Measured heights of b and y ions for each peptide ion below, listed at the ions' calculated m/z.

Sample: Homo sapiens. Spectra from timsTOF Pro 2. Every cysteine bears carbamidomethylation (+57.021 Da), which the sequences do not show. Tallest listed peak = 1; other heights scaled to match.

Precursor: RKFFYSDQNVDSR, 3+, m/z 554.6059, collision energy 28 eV
262.151/0.226 = y2
371.705/0.432 = b5^2
377.178/0.185 = y3
417.191/0.745 = y7^2
432.272/0.766 = b3
460.707/0.292 = y8^2
476.246/0.309 = y4
536.764/0.531 = b8^2
542.239/0.646 = y9^2
579.340/1.000 = b4
590.289/0.605 = y5
593.786/0.613 = b9^2
718.348/0.300 = y6
742.404/0.444 = b5
829.436/0.255 = b6
833.375/0.354 = y7
920.407/0.700 = y8
944.462/0.354 = b7
1072.521/0.284 = b8
1083.470/0.255 = y9
1186.564/0.037 = b9

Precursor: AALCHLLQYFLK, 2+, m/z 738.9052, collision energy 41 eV
407.265/0.645 = y3
553.255/0.542 = b5
666.339/0.729 = b6
698.387/0.477 = y5
779.423/0.411 = b7
811.471/0.598 = y6
907.482/0.439 = b8
924.555/0.710 = y7
1061.614/0.776 = y8
1070.545/0.617 = b9
1217.614/0.206 = b10
1221.645/1.000 = y9
1330.698/0.448 = b11

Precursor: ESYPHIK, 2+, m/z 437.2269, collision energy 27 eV
260.197/0.715 = y2
397.256/0.483 = y3
494.309/1.000 = y4
614.257/0.271 = b5
657.372/0.435 = y5
744.404/0.329 = y6

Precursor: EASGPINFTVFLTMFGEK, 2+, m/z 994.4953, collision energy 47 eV
333.177/0.460 = y3
442.193/0.511 = b5
480.245/0.180 = y4
555.277/0.338 = b6
611.286/0.425 = y5
669.320/0.705 = b7
712.333/0.684 = y6
816.389/0.734 = b8
825.417/0.734 = y7
917.436/0.417 = b9
972.486/1.000 = y8
1016.505/0.482 = b10
1071.554/0.518 = y9
1163.573/0.576 = b11
1172.602/0.856 = y10
1276.657/0.065 = b12
1319.670/0.338 = y11
1433.713/0.482 = y12
1546.797/0.432 = y13

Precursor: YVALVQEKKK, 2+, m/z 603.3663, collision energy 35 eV
334.176/0.706 = b3
403.303/0.857 = y3
447.260/0.393 = b4
532.345/0.232 = y4
660.404/0.946 = y5
759.472/0.616 = y6
872.556/0.679 = y7
943.594/1.000 = y8
1042.662/0.536 = y9

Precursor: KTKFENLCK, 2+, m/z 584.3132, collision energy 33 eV
307.143/0.600 = y2
358.245/0.953 = b3
420.228/0.337 = y3
534.270/0.537 = y4
634.356/0.758 = b5
663.313/0.411 = y5
748.399/0.168 = b6
810.381/1.000 = y6
861.483/0.879 = b7
1021.514/0.532 = b8
1039.524/0.368 = y8

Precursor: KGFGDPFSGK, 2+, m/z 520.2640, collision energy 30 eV
333.192/0.483 = b3
438.235/0.957 = y4
505.241/1.000 = b5
535.287/0.629 = y5
602.293/0.552 = b6
650.314/0.552 = y6
707.336/0.836 = y7
749.362/0.604 = b7
836.394/0.578 = b8
854.404/0.112 = y8
893.415/0.405 = b9
911.426/0.888 = y9

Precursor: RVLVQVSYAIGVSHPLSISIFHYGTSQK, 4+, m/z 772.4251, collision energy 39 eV
348.232/0.869 = b6^2
369.261/0.882 = b3
463.251/0.503 = y4
468.329/0.516 = b4
473.279/0.288 = b8^2
484.235/0.595 = y8^2
508.798/1.000 = b9^2
520.273/0.471 = y5
540.777/0.765 = y9^2
565.340/0.784 = b10^2
584.293/0.726 = y10^2
593.851/0.771 = b11^2
596.388/0.412 = b5
683.336/0.627 = y6
684.351/0.327 = y12^2
695.456/0.274 = b6
755.430/0.359 = b14^2
782.488/0.425 = b7
789.420/0.680 = y14^2
820.395/0.556 = y7
857.949/0.647 = y15^2
860.499/0.503 = b16^2
901.465/0.582 = y16^2
904.015/0.451 = b17^2
945.552/0.144 = b8
950.999/0.745 = y17^2
967.463/0.915 = y8
979.510/0.392 = y18^2
1004.073/0.588 = b19^2
1016.589/0.863 = b9
1036.052/0.954 = y19^2
1060.615/0.288 = b20^2
1071.571/0.582 = y20^2
1129.673/0.274 = b10
1153.102/0.131 = y21^2
1186.694/0.059 = b11
1196.618/0.582 = y22^2
1280.663/0.451 = y11
1367.695/0.131 = y12
1372.795/0.183 = b13
1480.779/0.229 = y13

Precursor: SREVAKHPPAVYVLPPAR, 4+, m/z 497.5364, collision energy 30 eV
343.209/0.673 = y3
440.262/0.872 = y4
553.346/0.494 = y5
586.830/0.763 = b11^2
652.414/0.365 = y6
668.362/1.000 = b12^2
671.383/0.423 = b6
717.896/0.994 = b13^2
808.442/0.321 = b7
815.477/0.404 = y7

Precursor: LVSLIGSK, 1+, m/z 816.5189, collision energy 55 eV
291.166/0.960 = y3
300.192/1.000 = b3
404.250/1.000 = y4
517.334/0.987 = y5
604.366/0.513 = y6
703.435/0.132 = y7